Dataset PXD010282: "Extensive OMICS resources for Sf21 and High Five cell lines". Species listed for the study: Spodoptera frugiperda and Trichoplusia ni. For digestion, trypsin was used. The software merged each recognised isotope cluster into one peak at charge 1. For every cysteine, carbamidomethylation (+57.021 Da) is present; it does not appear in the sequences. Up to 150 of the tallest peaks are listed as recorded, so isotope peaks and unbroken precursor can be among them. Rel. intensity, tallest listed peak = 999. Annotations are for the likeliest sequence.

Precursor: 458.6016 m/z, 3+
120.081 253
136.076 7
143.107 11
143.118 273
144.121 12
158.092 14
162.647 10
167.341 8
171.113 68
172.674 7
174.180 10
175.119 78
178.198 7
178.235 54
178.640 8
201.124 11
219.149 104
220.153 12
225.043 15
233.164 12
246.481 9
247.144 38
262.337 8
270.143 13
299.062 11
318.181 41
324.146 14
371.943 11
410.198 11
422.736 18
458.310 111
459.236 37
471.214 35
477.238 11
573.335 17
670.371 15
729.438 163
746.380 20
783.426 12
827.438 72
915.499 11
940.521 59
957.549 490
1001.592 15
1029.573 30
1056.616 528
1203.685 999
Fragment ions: y1 +R at 175.119; y5 at 573.335; y6 +R at 729.438; y7^2+ +D at 422.736; y8 +I at 957.549; y9 +V at 1056.616; y10 +F at 1203.685; b2 +GL at 171.113; b3 +F at 318.181; y1-NH3 at 158.092; y7-NH3 at 827.438; y8-NH3 at 940.521; a2 at 143.118; internal FV-CO at 219.149; internal FV at 247.144; immonium F at 120.081; a2 iso1 at 144.121; internal FV-CO iso1 at 220.153
Rank 1: GLFVIDRN(+0.98)GILR (confidence 85%); none of these (confidence 15%)
Error: +0.2 ppm
Matched intensity: 86%
Bond coverage: 7 of 11
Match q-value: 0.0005
Order taken from the database: G1-L2, N8-L11